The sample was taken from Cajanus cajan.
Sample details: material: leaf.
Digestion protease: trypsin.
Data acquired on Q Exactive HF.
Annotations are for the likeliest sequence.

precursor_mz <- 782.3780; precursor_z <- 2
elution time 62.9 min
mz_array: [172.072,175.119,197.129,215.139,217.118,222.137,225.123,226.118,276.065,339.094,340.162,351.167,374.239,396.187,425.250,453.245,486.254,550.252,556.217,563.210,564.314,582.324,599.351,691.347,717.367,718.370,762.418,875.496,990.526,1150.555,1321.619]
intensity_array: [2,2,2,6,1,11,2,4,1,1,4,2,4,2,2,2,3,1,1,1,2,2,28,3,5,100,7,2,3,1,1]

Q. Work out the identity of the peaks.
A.
374.239 y3 +NLK
599.351 y5 +PQ
762.418 y6 +Y
875.496 y7 +L
990.526 y8 +D
1150.555 y9 +C(+57.02)
1321.619 y11 +GN
582.324 y5-17
225.123 b2-18
396.187 b4-18
556.217 b5-18
215.139 a2
340.162 PQN internal
453.245 PQNL internal

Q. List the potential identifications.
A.
#1 ELGNC(+57.02)DLYPQNLK 0.99

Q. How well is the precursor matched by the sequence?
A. The theoretical m/z is 782.3772, which gives an error of +1.0 ppm.